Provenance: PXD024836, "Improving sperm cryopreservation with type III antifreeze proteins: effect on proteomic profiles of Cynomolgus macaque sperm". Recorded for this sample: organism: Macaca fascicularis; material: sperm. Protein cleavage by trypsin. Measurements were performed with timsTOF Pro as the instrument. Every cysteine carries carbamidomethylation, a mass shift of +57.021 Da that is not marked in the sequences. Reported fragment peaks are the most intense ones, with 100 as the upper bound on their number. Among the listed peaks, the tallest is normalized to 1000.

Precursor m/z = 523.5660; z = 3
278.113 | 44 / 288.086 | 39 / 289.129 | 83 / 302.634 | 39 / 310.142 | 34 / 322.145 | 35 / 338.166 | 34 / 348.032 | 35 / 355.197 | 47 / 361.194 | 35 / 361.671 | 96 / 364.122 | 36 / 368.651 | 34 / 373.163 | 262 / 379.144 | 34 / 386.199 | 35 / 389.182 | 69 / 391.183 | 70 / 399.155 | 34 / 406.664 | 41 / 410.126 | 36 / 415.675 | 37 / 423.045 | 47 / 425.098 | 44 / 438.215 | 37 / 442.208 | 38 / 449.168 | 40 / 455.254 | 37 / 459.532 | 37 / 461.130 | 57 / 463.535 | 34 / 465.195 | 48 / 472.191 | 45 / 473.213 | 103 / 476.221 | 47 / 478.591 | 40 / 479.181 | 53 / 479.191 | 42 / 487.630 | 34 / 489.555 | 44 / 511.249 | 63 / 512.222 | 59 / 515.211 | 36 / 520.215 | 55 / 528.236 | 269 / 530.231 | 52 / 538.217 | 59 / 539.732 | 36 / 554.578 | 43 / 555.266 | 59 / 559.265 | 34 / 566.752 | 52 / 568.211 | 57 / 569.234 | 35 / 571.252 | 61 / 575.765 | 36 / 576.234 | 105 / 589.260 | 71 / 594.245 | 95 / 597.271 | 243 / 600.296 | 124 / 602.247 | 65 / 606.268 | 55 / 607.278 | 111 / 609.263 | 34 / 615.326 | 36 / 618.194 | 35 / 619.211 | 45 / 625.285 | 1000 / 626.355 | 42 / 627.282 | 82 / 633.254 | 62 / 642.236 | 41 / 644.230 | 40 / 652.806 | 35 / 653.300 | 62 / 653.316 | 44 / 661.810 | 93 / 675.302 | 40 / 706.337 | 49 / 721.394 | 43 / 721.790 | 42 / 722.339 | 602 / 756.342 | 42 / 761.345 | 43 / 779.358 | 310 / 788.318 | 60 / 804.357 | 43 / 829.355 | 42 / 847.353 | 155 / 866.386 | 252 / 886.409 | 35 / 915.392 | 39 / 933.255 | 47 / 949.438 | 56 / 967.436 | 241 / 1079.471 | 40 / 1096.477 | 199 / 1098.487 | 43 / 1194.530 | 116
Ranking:
1) SCKPETSGPPHEDK, 0.99
Monoisotopic mass: 1567.6937 Da
Precursor mass error: -11.1 ppm
Intensity explained: 55%
Bond coverage: 9 of 13
Measured neutral mass: 1567.676 Da
Order taken from the database: S1-K3, E12-K14
Peak labels: 289.129 int CK, 361.671 y_6^2, 373.163 y_3-H2O, 391.183 y_3, 473.213 b_4, 479.181 int PHED, 512.222 b_10-H2O^2, 528.236 y_4, 539.732 y_10-H2O^2, 576.234 int PPHED, 597.271 y_11^2, 602.247 b_5, 607.278 y_5-H2O, 625.285 y_5, 652.806 y_12-NH3^2, 722.339 y_6, 761.345 y_7-H2O, 779.358 y_7, 847.353 b_8, 866.386 y_8, 949.438 y_9-H2O, 967.436 y_9, 1096.477 y_10